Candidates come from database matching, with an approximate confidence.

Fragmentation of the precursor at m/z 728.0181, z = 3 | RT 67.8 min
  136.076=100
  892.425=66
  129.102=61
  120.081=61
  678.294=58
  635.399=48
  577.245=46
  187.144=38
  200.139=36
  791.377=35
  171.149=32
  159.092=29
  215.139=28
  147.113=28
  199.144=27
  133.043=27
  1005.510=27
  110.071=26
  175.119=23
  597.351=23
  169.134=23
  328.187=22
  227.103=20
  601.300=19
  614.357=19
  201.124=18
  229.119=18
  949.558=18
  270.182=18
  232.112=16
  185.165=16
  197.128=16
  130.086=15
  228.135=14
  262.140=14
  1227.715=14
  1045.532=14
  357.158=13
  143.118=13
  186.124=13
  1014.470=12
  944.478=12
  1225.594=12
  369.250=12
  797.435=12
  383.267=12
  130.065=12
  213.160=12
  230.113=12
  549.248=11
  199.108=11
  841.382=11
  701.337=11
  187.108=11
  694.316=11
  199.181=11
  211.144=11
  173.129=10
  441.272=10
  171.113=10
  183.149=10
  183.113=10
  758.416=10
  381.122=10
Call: VVELC(cam)PVC(cam)GYITLTGEEDK, very high, 99%
Modifications: carbamidomethylation on C5 and carbamidomethylation on C8
Precursor mass error: -0.4 ppm
Intensity explained: 45%
Cleavages seen: 13 of 18
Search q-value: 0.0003
Neutral mass: 2181.032 Da
Stretches of unproven order: P6-C8, G15-E17
Marked peaks: 129.102 y1-18, 130.086 y1-17, 133.043 immonium C(cam), 136.076 immonium Y, 147.113 y1, 171.149 a2, 199.144 b2, 262.140 y2, 328.187 b3, 357.158 internal C(cam)PV, 381.122 internal C(cam)GY, 441.272 b4, 577.245 y5, 601.300 b5, 678.294 y6, 791.377 y7, 892.425 y8, 1005.510 y9, 1014.470 b9, 1225.594 y11

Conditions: Digested with trypsin. Spectra were acquired by HCD fragmentation; the instrument was Orbitrap Exploris 480.